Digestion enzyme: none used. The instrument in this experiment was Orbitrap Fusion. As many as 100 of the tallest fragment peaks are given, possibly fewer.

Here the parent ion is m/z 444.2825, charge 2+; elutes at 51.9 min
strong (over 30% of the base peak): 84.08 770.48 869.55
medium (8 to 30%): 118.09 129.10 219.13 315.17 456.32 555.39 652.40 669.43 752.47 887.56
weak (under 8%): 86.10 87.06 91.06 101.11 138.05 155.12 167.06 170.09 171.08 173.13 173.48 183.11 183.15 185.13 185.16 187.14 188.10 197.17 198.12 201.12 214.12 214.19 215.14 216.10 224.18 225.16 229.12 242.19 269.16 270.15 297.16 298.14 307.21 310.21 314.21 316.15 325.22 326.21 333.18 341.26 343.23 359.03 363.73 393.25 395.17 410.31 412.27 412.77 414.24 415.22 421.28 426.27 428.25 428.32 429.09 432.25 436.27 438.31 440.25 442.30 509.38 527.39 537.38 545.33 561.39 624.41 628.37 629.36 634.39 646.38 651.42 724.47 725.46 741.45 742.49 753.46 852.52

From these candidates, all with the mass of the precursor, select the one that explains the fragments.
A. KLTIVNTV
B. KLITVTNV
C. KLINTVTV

Choose A, KLTIVNTV. The counts of b and y ions that match are 12 for A, 8 for B and 6 for C.

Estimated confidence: very high, 99%
Peak annotations: b7 770.48; immonium K-NH3 84.08; b6 669.43; b5 555.39; b4 456.32; y1 118.09; y2 219.13; b7-H2O 752.47; y3-H2O 315.17; prec 887.56; b6-NH3 652.40; immonium L/I 86.10; internal-LT-CO 187.14; internal-LT 215.14; a4 428.32; internal-NT 216.10; a5 527.39; y2-H2O 201.12; y3 333.18; b2 242.19; immonium N 87.06; b3 343.23; y3-NH3 316.15; y4-H2O 414.24; b5-H2O 537.38; a7 742.49; b4-H2O 438.31; y4 432.25; b2-H2O 224.18; internal-NT-CO 188.10; internal-VN 214.12; y4-NH3 415.22; a2 214.19; b2-NH3 225.16; b3-NH3 326.21; b3-H2O 325.22; internal-TIVN 428.25; y5 545.33; internal-TIV 314.21; a1 101.11; b6-H2O 651.42; y6-H2O 628.37; y7-H2O 741.45; y6 646.38; y6-NH3 629.36